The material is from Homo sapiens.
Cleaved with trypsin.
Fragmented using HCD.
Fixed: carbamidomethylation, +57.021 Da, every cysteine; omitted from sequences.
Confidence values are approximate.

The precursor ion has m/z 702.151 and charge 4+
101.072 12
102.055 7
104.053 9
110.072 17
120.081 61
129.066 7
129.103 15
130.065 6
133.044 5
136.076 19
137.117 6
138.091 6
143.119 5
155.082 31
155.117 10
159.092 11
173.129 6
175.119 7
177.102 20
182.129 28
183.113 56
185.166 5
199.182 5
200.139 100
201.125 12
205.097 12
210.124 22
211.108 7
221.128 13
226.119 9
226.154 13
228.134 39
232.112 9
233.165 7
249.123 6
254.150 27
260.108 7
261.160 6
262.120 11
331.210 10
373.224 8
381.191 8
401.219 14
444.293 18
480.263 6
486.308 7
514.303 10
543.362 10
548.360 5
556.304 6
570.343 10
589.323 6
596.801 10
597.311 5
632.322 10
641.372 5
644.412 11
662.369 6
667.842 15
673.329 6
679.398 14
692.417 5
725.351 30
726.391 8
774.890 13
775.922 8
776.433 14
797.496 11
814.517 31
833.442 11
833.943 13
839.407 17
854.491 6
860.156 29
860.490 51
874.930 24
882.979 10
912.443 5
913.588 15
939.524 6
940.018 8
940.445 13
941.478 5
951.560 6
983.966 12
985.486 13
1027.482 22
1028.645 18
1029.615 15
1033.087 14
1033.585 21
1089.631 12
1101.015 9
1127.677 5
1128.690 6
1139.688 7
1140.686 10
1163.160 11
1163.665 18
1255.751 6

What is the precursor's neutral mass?
Applying (m/z − 1.00728) × 4 yields 2804.575 Da.

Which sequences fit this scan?
QVPGVFLYNGHPIKQVDVLGTVIGVR
Estimated confidence: 0.98
Competing matches: none

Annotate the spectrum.
101.072: a1; 110.072: H immonium; 120.081: F immonium; 136.076: Y immonium; 175.119: y1; 200.139: a2; 210.124: b2-18; 211.108: b2-17; 228.134: b2; 254.150: internal-VPG; 331.210: y3; 401.219: internal-PGVF; 444.293: y4; 514.303: internal-PGVFL; 543.362: y5; 644.412: y6; 692.417: y13(2+); 775.922: b14(2+); 797.496: y15(2+); 814.517: y8; 860.156: y24(3+); 860.490: y24(3+) M+1; 913.588: y9; 951.560: y18(2+); 1033.087: y19(2+); 1033.585: y19(2+) M+1; 1089.631: y20(2+); 1127.677: y11; 1163.160: y21(2+); 1163.665: y21(2+) M+1; 1255.751: y12

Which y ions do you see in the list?
y1, y3, y4, y5, y6, y8, y9, y11, y12, y13, y15, y18, y19, y20, y21 and y24.

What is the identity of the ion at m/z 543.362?
For m/z 543.362, the assignment is y5: the last 5 residues (VIGVR), charge 1+.

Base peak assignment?
The ion at m/z 200.139 is a2, corresponding to the first 2 residues (QV), charge 1+, minus CO.